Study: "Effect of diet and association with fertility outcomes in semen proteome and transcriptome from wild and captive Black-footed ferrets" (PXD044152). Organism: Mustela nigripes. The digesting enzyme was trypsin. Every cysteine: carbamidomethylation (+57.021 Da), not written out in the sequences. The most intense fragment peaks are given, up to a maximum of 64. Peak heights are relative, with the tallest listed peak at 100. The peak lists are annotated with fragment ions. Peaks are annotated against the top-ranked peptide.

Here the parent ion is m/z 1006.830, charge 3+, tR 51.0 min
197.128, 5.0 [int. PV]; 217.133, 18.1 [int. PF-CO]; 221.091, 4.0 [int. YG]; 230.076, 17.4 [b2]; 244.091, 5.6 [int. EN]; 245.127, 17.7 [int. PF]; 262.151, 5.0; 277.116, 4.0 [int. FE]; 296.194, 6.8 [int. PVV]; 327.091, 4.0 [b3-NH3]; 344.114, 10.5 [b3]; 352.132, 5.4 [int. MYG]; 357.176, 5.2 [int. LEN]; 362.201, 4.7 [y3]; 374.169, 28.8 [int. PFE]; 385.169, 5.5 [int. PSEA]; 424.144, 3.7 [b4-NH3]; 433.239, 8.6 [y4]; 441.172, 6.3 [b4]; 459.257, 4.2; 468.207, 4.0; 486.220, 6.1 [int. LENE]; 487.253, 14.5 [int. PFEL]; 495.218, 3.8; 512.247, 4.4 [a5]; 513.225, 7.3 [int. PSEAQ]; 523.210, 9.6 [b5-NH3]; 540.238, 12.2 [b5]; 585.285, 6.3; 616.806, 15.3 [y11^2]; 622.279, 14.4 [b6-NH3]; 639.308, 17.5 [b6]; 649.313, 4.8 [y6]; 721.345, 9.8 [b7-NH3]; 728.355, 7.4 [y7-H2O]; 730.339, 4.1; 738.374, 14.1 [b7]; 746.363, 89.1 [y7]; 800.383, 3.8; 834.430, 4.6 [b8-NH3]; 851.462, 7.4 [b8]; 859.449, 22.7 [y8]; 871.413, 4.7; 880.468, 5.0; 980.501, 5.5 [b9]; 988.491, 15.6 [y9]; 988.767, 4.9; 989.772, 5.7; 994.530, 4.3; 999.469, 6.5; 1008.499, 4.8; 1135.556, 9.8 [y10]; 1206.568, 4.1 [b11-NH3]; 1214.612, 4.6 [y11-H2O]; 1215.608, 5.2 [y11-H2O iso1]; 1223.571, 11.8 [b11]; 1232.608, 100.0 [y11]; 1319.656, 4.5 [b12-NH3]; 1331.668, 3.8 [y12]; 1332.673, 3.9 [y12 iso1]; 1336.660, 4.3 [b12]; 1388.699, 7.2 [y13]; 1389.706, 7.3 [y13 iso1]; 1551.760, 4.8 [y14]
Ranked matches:
- DNNPVVVLENELMYGVPFELPSEAQSK | 98%
Modified residues: none | Cleavages seen: 21 of 26 | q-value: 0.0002 | Residues whose order the peaks leave open: D1-N2, N10-E11, S22-E23, Q25-K27